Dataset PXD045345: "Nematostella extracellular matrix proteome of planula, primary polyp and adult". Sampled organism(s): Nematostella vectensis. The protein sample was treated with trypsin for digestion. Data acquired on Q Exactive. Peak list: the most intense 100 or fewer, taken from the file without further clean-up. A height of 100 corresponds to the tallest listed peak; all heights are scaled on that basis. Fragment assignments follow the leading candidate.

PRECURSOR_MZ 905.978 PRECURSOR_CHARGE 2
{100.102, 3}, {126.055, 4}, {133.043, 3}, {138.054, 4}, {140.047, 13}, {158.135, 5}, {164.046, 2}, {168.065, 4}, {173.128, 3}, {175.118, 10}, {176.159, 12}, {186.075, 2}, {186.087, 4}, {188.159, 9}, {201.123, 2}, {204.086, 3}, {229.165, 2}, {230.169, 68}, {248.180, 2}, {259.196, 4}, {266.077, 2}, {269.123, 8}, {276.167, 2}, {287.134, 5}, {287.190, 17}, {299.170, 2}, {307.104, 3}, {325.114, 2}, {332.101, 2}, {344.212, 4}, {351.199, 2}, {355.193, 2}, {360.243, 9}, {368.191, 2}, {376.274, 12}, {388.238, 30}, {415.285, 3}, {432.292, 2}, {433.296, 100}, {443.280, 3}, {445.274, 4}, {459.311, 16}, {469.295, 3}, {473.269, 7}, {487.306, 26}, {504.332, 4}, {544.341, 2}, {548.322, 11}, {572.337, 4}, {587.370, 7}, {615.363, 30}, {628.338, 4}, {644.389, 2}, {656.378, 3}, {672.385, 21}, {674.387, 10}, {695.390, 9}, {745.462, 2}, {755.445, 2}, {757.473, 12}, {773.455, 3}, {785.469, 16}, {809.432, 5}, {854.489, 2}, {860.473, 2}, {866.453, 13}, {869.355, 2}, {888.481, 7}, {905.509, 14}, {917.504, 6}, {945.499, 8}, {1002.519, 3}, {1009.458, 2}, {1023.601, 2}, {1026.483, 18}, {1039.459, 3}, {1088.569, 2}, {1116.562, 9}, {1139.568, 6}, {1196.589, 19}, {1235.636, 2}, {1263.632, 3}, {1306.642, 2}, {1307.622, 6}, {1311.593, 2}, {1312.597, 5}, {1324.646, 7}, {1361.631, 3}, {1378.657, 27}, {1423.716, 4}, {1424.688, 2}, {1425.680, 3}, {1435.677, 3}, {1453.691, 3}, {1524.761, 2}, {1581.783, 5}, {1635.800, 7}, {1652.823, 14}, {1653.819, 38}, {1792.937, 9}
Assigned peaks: 376.274 y1; 433.296 y2; 548.322 y3; 695.390 y4; 809.432 y5; 866.453 y6; 1026.483 y7; 1139.568 y8; 1196.589 y9; 1324.646 y10; 1423.716 y11; 1524.761 y12; 287.190 b1; 388.238 b2; 487.306 b3; 615.363 b4; 672.385 b5; 785.469 b6; 945.499 b7; 1002.519 b8; 1116.562 b9; 1263.632 b10; 1378.657 b11; 1435.677 b12; 415.285 y2-H2O; 1009.458 y7-NH3; 1306.642 y10-H2O; 1307.622 y10-NH3; 469.295 b3-H2O; 1361.631 b11-NH3; 259.196 a1; 360.243 a2; 459.311 a3; 587.370 a4; 644.389 a5; 757.473 a6; 917.504 a7; 1088.569 a9; 1235.636 a10; 173.128 int. TV-CO; 186.087 int. QG; 201.123 int. TV; 299.170 int. QGL; 332.101 int. C(cam)GN; 133.043 C(cam) immonium; 230.169 cleaved tag
Sequences that fit: {"(tmt)-GTVQGLC(cam)GNFDGK(tmt)": "confident, 99%"}
Molecular formula: C72[13C]8H129N19[15N]2O24S; Calculated monoisotopic mass: 1809.9449 Da; Matched intensity: 67%; Bond coverage: 12 of 12; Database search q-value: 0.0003; Species: Nematostella vectensis; Observed mass: 1809.941 Da; Residues whose order the peaks leave open: none